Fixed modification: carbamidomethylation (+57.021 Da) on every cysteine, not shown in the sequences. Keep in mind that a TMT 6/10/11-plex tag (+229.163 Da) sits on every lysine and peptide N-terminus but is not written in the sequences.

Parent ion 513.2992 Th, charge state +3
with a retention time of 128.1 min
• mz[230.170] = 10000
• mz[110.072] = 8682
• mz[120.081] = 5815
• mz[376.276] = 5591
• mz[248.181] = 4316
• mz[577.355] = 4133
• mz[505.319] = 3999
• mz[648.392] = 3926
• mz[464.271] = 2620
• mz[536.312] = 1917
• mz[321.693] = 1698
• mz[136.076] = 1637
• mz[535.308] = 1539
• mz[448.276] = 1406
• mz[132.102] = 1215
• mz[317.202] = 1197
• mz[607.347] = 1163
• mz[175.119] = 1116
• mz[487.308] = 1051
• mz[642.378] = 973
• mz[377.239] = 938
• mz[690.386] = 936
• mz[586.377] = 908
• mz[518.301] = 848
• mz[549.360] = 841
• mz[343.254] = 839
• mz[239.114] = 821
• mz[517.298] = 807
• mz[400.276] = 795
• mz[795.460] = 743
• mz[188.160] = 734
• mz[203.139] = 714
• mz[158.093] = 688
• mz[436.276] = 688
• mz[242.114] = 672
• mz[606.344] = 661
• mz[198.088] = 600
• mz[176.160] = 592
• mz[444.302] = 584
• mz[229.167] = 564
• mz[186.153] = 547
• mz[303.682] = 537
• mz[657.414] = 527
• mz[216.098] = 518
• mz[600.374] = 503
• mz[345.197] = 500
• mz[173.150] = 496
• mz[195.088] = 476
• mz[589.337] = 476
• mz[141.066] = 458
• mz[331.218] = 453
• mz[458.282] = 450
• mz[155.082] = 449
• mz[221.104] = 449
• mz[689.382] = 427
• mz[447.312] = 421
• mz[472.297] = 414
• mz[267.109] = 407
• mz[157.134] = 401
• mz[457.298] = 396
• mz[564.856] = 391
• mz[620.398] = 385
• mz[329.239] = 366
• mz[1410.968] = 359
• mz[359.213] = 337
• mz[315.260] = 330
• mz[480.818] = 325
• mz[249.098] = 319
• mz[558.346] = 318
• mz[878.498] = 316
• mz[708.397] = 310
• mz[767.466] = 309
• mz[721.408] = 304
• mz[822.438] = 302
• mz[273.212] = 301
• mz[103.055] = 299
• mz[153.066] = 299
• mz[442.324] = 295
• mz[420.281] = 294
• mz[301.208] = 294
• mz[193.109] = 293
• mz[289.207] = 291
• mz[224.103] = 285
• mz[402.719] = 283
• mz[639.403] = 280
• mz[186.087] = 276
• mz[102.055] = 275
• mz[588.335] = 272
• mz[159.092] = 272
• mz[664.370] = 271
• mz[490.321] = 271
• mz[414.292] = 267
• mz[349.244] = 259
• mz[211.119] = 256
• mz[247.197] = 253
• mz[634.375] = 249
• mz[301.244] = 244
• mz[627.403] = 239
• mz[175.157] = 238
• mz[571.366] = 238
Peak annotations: 230.170 = tag ion, 110.072 = H immonium, 120.081 = F immonium, 376.276 = y1, 577.355 = b3, 505.319 = y2, 648.392 = b4, 464.271 = b2, 321.693 = y3++, 317.202 = b1, 487.308 = y2-H2O, 642.378 = y3, 549.360 = a3, 239.114 = TH internal, 795.460 = b5, 436.276 = a2, 221.104 = TH-H2O internal, 267.109 = HE internal, 620.398 = a4, 249.098 = HE-H2O internal, 878.498 = b6-H2O, 767.466 = a5, 289.207 = a1, 102.055 = E immonium, 211.119 = TH-CO internal
Sequence: SFLAFTHEK (confidence 0.99)
Modifications: only the fixed ones
Chemical formula: C67[13C]8H114N14[15N]2O18
Share of listed intensity explained: 56%
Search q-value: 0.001
Residues whose order the peaks leave open: none

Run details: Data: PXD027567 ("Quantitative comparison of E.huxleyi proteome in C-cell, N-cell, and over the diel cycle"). The biological material was derived from Emiliania huxleyi. The peptides result from digestion with trypsin. Run on Q Exactive HF, fragmented with HCD.